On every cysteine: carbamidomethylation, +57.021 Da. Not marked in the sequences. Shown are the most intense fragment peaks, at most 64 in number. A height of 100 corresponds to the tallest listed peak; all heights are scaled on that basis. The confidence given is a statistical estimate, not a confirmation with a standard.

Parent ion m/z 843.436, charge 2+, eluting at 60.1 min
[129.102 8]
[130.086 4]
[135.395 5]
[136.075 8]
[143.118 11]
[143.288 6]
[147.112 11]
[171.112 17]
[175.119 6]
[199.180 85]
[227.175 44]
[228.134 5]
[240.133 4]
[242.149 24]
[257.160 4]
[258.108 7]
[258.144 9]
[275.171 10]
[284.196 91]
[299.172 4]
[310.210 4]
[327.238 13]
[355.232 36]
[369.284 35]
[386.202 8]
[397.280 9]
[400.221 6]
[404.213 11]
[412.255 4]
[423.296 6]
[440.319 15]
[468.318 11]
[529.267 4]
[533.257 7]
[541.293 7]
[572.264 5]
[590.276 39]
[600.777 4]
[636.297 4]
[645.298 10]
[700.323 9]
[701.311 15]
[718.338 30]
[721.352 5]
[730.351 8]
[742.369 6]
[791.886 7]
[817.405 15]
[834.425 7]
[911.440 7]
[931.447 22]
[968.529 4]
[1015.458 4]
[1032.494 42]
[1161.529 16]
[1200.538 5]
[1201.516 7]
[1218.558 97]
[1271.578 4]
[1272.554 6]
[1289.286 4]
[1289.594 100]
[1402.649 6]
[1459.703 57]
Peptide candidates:
  LIGLAGETNVQGEEQK (secure, 99%)
Modified residues: none; Monoisotopic mass: 1684.8632 Da; Backbone bonds with an ion: 14 of 15; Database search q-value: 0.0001; From protein: Fructose-1,6-bisphosphatase, cytosolic (AXG93_4491s1030, A0A176WS00); Residues: 59-74; Measured neutral mass: 1684.857 Da
Matched peaks:
y1 +K	147.112
y2 +Q	275.171
y3 +E	404.213
y4 +E	533.257
y5 +G	590.276
y6 +Q	718.338
y7 +V	817.405
y8 +N	931.447
y9 +T	1032.494
y10 +E	1161.529
y11 +G	1218.558
y12 +A	1289.594
y12^2+	645.298
y14 +GL	1459.703
y14^2+	730.351
b2 +LI	227.175
b3 +G	284.196
b4 +L	397.280
b5 +A	468.318
b10	968.529
y1-H2O	129.102
y1-NH3	130.086
y2-H2O	257.160
y2-NH3	258.144
y3-H2O	386.202
y5-H2O	572.264
y6-H2O	700.323
y6-NH3	701.311
y9-NH3	1015.458
y11-H2O	1200.538
y11-H2O^2+	600.777
y12-H2O	1271.578
y12-H2O^2+	636.297
y14-H2O^2+	721.352
a2	199.180
a4	369.284
a5	440.319
precursor-H2O^2+	834.425
int(IG-CO)	143.118
int(IG)	171.112
int(VQ)	228.134
int(GLA)	242.149
int(EQ)	258.108
int(GLAG)	299.172
int(IGLA)	355.232

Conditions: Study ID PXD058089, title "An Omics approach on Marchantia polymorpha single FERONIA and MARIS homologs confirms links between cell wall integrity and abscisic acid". In terms of species, the sample is from Marchantia polymorpha. Recorded for this sample: run type: fraction series; material: thallus with rhizoids; pooled conditions: Tak-1, Tak-2, Mpfer-1, Mpmri-1; extract: strong cation exchange fractionation; fraction: SCX fraction 5. The digest was prepared with trypsin. The measurements used Q Exactive Plus as the mass spectrometer and HCD for fragmentation.